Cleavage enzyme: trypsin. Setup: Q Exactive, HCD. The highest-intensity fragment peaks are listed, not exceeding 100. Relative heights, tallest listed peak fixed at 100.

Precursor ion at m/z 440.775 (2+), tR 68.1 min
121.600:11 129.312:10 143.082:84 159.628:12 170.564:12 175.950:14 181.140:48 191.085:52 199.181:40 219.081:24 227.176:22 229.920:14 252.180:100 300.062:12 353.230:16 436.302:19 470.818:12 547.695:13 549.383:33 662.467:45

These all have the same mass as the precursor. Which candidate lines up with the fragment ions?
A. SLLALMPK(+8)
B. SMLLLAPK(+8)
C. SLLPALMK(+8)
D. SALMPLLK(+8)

Choice B, SMLLLAPK(+8).

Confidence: very strong
Identified fragments: a2+ (191.085) | int LL-CO (199.181) | b2+ (219.081) | int LL (227.176) | y2+ (252.180) | y4+ (436.302) | y5+ (549.383) | y6+ (662.467)